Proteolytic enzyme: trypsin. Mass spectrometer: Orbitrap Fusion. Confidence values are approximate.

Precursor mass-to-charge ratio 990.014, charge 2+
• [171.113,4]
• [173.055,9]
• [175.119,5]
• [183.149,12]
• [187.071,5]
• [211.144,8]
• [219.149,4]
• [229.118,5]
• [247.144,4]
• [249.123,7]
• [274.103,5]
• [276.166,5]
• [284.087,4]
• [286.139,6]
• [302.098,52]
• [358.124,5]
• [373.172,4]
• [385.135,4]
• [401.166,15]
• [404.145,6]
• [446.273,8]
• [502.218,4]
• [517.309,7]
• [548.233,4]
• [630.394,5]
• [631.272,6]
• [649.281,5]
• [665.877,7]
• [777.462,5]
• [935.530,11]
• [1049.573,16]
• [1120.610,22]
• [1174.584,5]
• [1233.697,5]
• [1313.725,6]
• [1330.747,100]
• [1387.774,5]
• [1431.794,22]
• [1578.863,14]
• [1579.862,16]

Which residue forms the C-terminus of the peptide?
Arginine (R)

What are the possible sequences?
  DGEVFTPIANGTFLAGITR (firm)

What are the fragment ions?
y1 +R 175.119
y2 +T 276.166
y4 +GI 446.273
y5 +A 517.309
y6 +L 630.394
y7 +F 777.462
y9 +GT 935.530
y10 +N 1049.573
y11 +A 1120.610
y12 +I 1233.697
y13 +P 1330.747
y13++ 665.877
y14 +T 1431.794
y15 +F 1578.863
b2 +DG 173.055
b3 +E 302.098
b4 +V 401.166
b5 +F 548.233
b6 +T 649.281
y13-NH3 1313.725
b3-H2O 284.087
b6-H2O 631.272
a3 274.103
a4 373.172
internal-GI 171.113
internal-PI-CO 183.149
internal-GE 187.071
internal-PI 211.144
internal-VF-CO 219.149
internal-EV 229.118
internal-VF 247.144
internal-FT 249.123
internal-GEV 286.139
y15 isotope 1579.862

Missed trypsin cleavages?
No site was missed.

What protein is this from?
Probable branched-chain-amino-acid aminotransferase (SPO0388, Q5LXH5, Ruegeria pomeroyi), residues 198 to 216.

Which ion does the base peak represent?
m/z 1330.747, ion y13, the last 13 residues (PIANGTFLAGITR), charge 1+.

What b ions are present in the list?
b2, b3, b4, b5 and b6.